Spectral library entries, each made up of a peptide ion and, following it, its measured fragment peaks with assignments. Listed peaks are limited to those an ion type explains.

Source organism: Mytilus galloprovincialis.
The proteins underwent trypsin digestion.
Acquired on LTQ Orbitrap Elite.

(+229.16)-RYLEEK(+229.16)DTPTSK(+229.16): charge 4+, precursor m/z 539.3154
102.054 7% (imm E)
136.076 7% (imm Y)
193.640 10% (b1(2+))
230.170 64% (tag ion)
376.276 28% (y1)
386.272 5% (b1)
396.236 5% (b4(2+))
460.756 5% (b5(2+))
463.308 62% (y2)
532.308 33% (b2-NH3)
546.344 6% (y3-H2O)
564.355 64% (y3)
574.340 10% (internal K(+229.16)DT)
602.336 11% (internal EK(+229.16)D)
630.870 6% (b6-NH3(2+))
645.392 17% (b3-NH3)
661.409 67% (y4)
731.377 8% (internal EEK(+229.16)D)
762.457 14% (y5)
774.434 15% (b4-NH3)
791.458 8% (b4)
903.475 6% (b5-NH3)
920.501 20% (b5)
1375.765 22% (b7-NH3)
1392.786 100% (b7)
1475.826 9% (b8-H2O)
Confidence: confident

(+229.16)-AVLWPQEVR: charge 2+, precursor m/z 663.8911
158.092 10% (y1-NH3)
175.119 45% (y1)
230.170 95% (tag ion)
257.161 12% (y2-NH3)
273.213 25% (a1)
274.188 44% (y2)
301.207 55% (b1)
355.161 31% (internal PQE)
372.281 20% (a2)
400.276 63% (b2)
454.229 14% (internal PQEV)
485.365 10% (a3)
513.360 100% (b3)
514.258 5% (y4-NH3)
541.239 5% (internal WPQE)
611.314 37% (y5-NH3)
628.341 45% (y5)
671.446 13% (a4)
699.439 45% (b4)
797.393 12% (y6-NH3)
814.422 16% (y6)
927.504 17% (y7)
1026.573 14% (y8)
1326.771 21% (prec)
Confidence: confident